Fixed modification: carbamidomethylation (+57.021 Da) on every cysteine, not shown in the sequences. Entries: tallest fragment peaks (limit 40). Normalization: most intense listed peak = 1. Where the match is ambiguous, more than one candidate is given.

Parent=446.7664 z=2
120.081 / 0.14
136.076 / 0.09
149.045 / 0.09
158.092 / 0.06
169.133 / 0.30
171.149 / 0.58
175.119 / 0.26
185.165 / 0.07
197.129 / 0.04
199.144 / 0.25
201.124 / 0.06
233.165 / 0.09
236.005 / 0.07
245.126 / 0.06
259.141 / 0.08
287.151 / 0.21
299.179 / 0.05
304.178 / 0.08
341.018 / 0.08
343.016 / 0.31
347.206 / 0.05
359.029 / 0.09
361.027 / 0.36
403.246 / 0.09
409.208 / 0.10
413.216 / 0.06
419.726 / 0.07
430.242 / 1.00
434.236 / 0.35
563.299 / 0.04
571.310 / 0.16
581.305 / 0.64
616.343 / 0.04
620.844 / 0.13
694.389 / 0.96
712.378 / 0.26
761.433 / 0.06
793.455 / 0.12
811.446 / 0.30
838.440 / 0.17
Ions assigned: 175.119 -> y1+, 347.206 -> y3+, 434.236 -> y4+, 581.305 -> y5+, 694.389 -> y6+, 793.455 -> y7+, 199.144 -> b2+, 158.092 -> y1-NH3+, 259.141 -> y2-NH3+, 563.299 -> y5-H2O+, 171.149 -> a2+, 120.081 -> immonium F
What it could be:
- VVIFSATR | 99%
Explained intensity: 44%
Backbone bonds with an ion: 6 of 7
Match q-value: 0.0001
Neutral mass: 891.518 Da
Order not fixed by the main ion series: A6-T7

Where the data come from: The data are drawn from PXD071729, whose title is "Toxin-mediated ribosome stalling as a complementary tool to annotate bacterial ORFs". Sample species: Mycobacterium tuberculosis H37Rv. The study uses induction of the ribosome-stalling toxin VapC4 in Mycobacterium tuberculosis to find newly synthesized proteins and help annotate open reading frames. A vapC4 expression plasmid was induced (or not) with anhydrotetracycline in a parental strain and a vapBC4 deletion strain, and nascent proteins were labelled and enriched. enzyme=trypsin. The instrument was Orbitrap Eclipse.